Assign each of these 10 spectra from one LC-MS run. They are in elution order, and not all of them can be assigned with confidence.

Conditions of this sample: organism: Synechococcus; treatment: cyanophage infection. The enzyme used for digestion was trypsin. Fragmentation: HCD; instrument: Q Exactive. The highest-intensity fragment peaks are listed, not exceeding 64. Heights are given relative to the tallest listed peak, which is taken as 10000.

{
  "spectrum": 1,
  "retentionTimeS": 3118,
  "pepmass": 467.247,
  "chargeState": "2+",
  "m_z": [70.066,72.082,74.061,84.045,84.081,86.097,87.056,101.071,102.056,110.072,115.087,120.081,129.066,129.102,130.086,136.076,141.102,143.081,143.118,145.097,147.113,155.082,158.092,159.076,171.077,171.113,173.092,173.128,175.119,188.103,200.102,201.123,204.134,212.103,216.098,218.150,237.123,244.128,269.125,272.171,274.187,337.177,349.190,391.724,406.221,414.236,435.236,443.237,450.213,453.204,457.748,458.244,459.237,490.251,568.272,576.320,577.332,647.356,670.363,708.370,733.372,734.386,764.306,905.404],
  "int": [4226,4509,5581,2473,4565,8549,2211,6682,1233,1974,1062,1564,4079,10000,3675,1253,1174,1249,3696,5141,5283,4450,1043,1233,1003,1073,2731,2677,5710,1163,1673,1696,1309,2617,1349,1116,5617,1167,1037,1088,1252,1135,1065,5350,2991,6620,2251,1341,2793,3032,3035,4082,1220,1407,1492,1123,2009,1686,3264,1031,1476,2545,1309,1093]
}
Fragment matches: 147.11 is y1 +K | 218.15 is y2 +A | 349.19 is y3 +M | 576.32 is y5 +QV | 647.36 is y6 +A | 734.39 is y7 +S | 129.07 is b2 +AG | 200.10 is b3 +A | 129.10 is y1-H2O | 130.09 is y1-NH3 | 201.12 is y2-NH3 | 269.13 is b4-H2O | 568.27 is b7-NH3 | 101.07 is a2 | 458.24 is precursor-H2O++ | 216.10 is int GAS | 72.08 is imm. V | 84.05 is imm. Q-NH3 | 84.08 is imm. K-NH3
Sequences that fit: {"AGASAQVMAK": "very high, 99%"}
Bond coverage: 7 of 9 | Termini: one end was not made by the enzyme

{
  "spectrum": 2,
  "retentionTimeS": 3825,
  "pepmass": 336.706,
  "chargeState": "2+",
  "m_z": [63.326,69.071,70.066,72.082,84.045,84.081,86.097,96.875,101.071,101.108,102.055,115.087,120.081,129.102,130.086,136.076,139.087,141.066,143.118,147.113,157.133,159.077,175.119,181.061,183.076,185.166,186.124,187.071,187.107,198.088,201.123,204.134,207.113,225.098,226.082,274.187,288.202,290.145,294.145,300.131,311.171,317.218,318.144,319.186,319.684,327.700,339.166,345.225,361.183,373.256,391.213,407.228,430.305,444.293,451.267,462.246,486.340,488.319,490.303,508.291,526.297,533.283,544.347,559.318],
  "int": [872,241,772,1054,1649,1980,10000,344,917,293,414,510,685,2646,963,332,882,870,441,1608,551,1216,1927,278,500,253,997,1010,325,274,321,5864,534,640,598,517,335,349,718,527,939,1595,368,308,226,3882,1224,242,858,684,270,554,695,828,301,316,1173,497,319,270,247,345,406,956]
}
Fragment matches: 147.11 is y1 +K | 204.13 is y2 +G | 317.22 is y3 +L | 430.31 is y4 +I | 544.35 is y6 +GG | 526.30 is b6 | 129.10 is y1-H2O | 130.09 is y1-NH3 | 186.12 is y2-H2O | 187.11 is y2-NH3 | 225.10 is b3-H2O | 226.08 is b3-NH3 | 339.17 is b4-NH3 | 451.27 is b5-H2O | 508.29 is b6-H2O | 101.07 is a1 | 327.70 is precursor-H2O++ | 84.05 is imm. Q-NH3 | 84.08 is imm. K-NH3 | 86.10 is imm. L/I | 101.11 is imm. K
Sequences that fit: {"QGGILGK": "very high, 99%"}
Bond coverage: 5 of 6 | Termini: one end was not made by the enzyme

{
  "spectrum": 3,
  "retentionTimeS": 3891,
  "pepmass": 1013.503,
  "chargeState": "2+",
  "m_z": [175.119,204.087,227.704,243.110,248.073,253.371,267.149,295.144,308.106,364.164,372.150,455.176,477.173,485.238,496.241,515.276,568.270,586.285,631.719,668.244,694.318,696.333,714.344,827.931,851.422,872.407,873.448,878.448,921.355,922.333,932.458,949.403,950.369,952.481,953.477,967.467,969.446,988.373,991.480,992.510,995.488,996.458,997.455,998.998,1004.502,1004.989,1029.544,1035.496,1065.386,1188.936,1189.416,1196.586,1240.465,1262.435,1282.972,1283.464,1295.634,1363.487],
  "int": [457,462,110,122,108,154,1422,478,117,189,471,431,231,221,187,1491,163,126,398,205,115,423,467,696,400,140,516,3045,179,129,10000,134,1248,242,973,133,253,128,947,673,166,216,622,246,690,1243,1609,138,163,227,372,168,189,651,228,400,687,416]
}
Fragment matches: 175.12 is y1 +R | 873.45 is y8 | 1029.54 is y9 +R | 515.28 is y9++ | 827.93 is y15++ | 243.11 is b2 +(+57.02)-GQ | 372.15 is b3 +E | 485.24 is b4 +L | 586.29 is b5 +T | 714.34 is b6 +Q | 997.46 is b9 +PAD | 1295.63 is y12-NH3 | 568.27 is b5-H2O | 696.33 is b6-H2O | 1004.50 is precursor-H2O++ | 1004.99 is precursor-NH3++
Sequences that fit: {"(+57.02)-GQELTQPADRPTSSPQTR": "low, 40%"}

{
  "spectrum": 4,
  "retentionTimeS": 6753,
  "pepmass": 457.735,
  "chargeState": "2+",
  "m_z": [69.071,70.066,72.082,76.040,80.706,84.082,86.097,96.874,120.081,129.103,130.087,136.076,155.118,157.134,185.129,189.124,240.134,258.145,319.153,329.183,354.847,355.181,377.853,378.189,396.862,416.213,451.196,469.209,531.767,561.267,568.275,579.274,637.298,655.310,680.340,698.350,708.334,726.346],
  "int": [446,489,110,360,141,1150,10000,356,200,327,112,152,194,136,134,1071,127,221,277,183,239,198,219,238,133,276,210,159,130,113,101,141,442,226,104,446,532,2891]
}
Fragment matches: 76.04 is y1 +G | 189.12 is y2 +I | 258.15 is b2 +KE | 568.28 is b4 +YF | 655.31 is b5 +S | 726.35 is b6 +A | 329.18 is y4-H2O | 240.13 is b2-H2O | 637.30 is b5-H2O | 319.15 is b5-H2O++ | 708.33 is b6-H2O | 698.35 is a6 | 157.13 is int AI-CO | 185.13 is int AI | 469.21 is int YFSA | 84.08 is imm. K-NH3 | 86.10 is imm. L/I | 120.08 is imm. F | 136.08 is imm. Y
Sequences that fit: {"KEYFSAIG": "very high, 98%"}
Bond coverage: 5 of 7 | Termini: one end was not made by the enzyme

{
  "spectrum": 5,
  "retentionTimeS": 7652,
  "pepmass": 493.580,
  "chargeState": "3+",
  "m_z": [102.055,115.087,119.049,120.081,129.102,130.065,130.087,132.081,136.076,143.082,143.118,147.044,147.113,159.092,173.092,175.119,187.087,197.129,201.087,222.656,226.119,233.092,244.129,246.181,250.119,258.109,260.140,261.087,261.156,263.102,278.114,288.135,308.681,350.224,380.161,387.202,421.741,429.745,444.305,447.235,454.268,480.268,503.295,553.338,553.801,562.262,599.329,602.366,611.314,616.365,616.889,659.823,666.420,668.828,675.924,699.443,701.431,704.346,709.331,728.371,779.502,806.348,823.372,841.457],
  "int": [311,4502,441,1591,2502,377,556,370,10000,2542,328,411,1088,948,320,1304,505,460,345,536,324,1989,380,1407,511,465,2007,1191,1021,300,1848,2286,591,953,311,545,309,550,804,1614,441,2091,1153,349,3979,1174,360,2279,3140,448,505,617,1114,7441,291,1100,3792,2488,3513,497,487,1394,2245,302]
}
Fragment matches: 175.12 is y1 +R | 444.31 is y3 +LR | 222.66 is y3++ | 308.68 is y5++ +GD | 429.75 is y7++ +LE | 480.27 is y8++ +T | 553.80 is y9++ +F | 611.31 is y10++ +D | 668.83 is y11++ +D | 704.35 is y12++ +A | 143.08 is b2 +AA | 258.11 is b3 +D | 599.33 is y5-NH3 | 728.37 is y6-NH3 | 841.46 is y7-NH3 | 659.82 is y11-H2O++ | 115.09 is a2 | 102.06 is imm. E | 120.08 is imm. F
Sequences that fit: {"AADDFTLEGDLRR": "very high, 99%"}
Bond coverage: 9 of 12 | Termini: one end was not made by the enzyme

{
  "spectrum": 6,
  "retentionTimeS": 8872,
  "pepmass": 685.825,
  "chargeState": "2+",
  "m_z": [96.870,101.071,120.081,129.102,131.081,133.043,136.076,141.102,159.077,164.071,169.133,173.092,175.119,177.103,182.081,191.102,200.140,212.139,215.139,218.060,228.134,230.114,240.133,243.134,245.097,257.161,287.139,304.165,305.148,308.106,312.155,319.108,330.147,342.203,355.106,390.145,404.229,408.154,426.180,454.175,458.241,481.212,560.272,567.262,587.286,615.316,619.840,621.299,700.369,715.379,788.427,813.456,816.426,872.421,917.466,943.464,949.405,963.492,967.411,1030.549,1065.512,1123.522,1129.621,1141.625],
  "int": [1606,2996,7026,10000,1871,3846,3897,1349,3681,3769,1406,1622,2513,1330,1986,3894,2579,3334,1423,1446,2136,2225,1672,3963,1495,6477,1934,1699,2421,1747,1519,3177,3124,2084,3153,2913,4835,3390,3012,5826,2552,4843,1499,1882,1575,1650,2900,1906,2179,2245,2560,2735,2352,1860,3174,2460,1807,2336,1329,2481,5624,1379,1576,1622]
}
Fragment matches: 191.10 is y2 +TA | 408.15 is y4 +C(+57.02)G | 967.41 is y9 | 257.16 is b2 +(+57.02)-AK | 404.23 is b3 +F | 715.38 is b6 +PDV | 816.43 is b7 +T | 963.49 is b8 +F | 1123.52 is b9 +C(+57.02) | 173.09 is y2-H2O | 230.11 is y3-H2O | 390.15 is y4-H2O | 949.41 is y9-H2O | 240.13 is b2-NH3 | 101.07 is a1 | 788.43 is a7 | 312.16 is int PDV | 319.11 is int C(+57.02)GT | 560.27 is int PDVTF | 120.08 is imm. F | 133.04 is imm. C(cam)
Sequences that fit: {"(+57.02)-AKFPDVTFC(+57.02)GTA": "moderate, 65%", "AK(+57.02)FPDVTFC(+57.02)GTA": "very low, 5%"}
Positional isomers that this scan does not fully resolve.

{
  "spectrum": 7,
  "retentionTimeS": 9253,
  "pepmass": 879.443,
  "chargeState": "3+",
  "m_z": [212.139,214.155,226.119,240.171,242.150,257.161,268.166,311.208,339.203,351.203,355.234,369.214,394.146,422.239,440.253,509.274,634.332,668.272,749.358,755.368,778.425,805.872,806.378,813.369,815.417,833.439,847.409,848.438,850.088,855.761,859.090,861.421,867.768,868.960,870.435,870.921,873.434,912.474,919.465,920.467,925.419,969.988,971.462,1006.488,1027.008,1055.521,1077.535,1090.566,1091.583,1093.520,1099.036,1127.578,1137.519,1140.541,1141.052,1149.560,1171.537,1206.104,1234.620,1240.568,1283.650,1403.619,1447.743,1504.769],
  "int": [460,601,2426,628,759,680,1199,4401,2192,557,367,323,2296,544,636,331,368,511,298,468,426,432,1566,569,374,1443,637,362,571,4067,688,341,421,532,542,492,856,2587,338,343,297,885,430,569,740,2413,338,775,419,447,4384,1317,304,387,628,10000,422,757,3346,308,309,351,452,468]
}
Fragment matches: -
Sequences that fit: none found

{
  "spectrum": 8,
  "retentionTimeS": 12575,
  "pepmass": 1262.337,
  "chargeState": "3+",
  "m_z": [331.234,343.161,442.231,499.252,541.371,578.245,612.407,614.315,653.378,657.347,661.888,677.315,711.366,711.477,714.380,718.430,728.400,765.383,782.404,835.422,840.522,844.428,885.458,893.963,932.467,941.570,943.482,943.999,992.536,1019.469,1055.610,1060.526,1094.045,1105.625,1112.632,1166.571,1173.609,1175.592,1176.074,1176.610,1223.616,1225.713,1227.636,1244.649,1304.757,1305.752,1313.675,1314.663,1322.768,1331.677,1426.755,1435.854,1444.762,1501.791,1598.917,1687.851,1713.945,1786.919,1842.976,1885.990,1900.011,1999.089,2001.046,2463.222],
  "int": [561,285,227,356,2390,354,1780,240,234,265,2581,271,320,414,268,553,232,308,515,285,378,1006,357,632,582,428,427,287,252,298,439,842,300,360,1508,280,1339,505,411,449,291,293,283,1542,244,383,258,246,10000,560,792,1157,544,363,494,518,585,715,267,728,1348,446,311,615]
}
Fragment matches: 331.23 is y3 +IAK | 541.37 is y5 +PI | 612.41 is y6 +A | 711.48 is y7 +V | 840.52 is y8 +E | 941.57 is y9 +T | 1055.61 is y10 +N | 1112.63 is y11 +G | 1225.71 is y12 +L | 1322.77 is y13 +P | 661.89 is y13++ | 1435.85 is y14 +L | 718.43 is y14++ | 1598.92 is y15 +Y | 1713.95 is y16 +D | 1842.98 is y17 +E | 1900.01 is y18 +G | 1999.09 is y19 +V | 932.47 is b8 | 1060.53 is b9 +Q | 1173.61 is b10 +L | 1244.65 is b11 +A | 1331.68 is b12 +S | 1444.76 is b13 +L | 1501.79 is b14 +G | 1687.85 is b16 +GE | 844.43 is b16++ | 1786.92 is b17 +V | 893.96 is b17++ | 1885.99 is b18 +V | 1094.05 is b21++ +GED | 2463.22 is b23 +YL | 1304.76 is y13-H2O | 1305.75 is y13-NH3 | 653.38 is y13-NH3++ | 499.25 is b5-H2O | 614.32 is b11-NH3++ | 1313.68 is b12-H2O | 1314.66 is b12-NH3 | 1426.76 is b13-H2O | 714.38 is b13-NH3++ | 835.42 is b16-H2O++ | 885.46 is b17-NH3++ | 1166.57 is b22-H2O++ | 343.16 is int GGEV | 442.23 is int EQLA
Sequences that fit: {"TSNTITK(+57.02)EQLASLGGEVVGEDYLPLGNTEVAPIIAK": "very low, 35%", "TSNTITKE(+57.02)QLASLGGEVVGEDYLPLGNTEVAPIIAK": "very low, 35%"}
Positional isomers that this scan does not fully resolve.

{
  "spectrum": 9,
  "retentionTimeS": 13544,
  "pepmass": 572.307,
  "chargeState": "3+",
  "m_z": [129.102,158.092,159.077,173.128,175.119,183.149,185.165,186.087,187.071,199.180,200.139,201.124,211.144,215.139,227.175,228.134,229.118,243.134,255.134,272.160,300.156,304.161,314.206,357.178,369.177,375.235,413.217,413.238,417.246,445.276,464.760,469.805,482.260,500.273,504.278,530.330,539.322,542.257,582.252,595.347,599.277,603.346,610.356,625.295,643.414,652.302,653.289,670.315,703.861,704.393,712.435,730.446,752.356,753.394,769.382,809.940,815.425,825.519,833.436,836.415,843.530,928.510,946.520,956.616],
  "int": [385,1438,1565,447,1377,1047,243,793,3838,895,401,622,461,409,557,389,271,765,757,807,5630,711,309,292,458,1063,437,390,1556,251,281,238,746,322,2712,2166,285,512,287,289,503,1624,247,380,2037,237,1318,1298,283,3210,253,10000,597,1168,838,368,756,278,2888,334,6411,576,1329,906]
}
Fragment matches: 175.12 is y1 +R | 375.24 is y3 +SI | 504.28 is y4 +E | 603.35 is y5 +V | 704.39 is y6 +T | 833.44 is y7 +E | 946.52 is y8 +L | 186.09 is b2 +(+57.02)-GA | 413.22 is b4 +NL | 542.26 is b5 +E | 599.28 is b6 +G | 670.32 is b7 +A | 769.38 is b8 +V | 815.43 is y7-H2O | 928.51 is y8-H2O | 464.76 is y8-H2O++ | 582.25 is b6-NH3 | 652.30 is b7-H2O | 653.29 is b7-NH3 | 752.36 is b8-NH3 | 158.09 is a2 | 228.13 is int GAV | 300.16 is int LEG | 357.18 is int NLE | 413.24 is int AVLE
Sequences that fit: {"(+57.02)-GANLEGAVLETVESIR": "moderate, 65%"}

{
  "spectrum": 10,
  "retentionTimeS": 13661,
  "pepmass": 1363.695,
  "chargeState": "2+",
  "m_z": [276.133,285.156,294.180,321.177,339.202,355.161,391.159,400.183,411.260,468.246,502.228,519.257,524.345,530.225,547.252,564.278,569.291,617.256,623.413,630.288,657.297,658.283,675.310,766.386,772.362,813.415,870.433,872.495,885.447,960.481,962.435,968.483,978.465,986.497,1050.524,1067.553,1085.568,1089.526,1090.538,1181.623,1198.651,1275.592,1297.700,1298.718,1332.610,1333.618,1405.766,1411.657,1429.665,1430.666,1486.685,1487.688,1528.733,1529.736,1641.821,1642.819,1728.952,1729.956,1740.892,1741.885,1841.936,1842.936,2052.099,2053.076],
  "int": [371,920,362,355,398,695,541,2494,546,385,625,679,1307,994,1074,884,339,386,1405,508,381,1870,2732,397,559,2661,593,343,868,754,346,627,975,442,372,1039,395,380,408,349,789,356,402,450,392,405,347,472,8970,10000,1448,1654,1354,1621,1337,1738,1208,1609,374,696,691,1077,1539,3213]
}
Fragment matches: 321.18 is y3 +SSK | 468.25 is y4 +F | 569.29 is y5 +T | 813.42 is y7 +PF | 960.48 is y8 +F | 1089.53 is y9 +E | 1275.59 is y11 +GE | 1332.61 is y12 +G | 1429.67 is y13 +P | 1528.73 is y14 +V | 1641.82 is y15 +L | 1740.89 is y16 +V | 1841.94 is y17 +T | 285.16 is b3 +(+57.02)-GGI | 400.18 is b4 +D | 547.25 is b5 +F | 675.31 is b6 +Q | 772.36 is b7 +P | 885.45 is b8 +I | 986.50 is b9 +T | 1085.57 is b10 +V | 1198.65 is b11 +L | 1411.66 is y13-H2O | 657.30 is b6-H2O | 658.28 is b6-NH3 | 968.48 is b9-H2O | 1067.55 is b10-H2O | 1181.62 is b11-NH3 | 519.26 is a5 | 276.13 is int FQ | 339.20 is int QPI | 391.16 is int DFQ | 411.26 is int PITV | 524.35 is int PITVL | 617.26 is int PGGEEF | 623.41 is int PITVLV | 1090.54 is y9 isotope | 1333.62 is y12 isotope | 1430.67 is y13 isotope | 1529.74 is y14 isotope | 1642.82 is y15 isotope | 1741.89 is y16 isotope | 1842.94 is y17 isotope
Sequences that fit: {"(+57.02)-GGIDFQPITVLVPGGEEFPFTFSSK": "moderate, 70%"}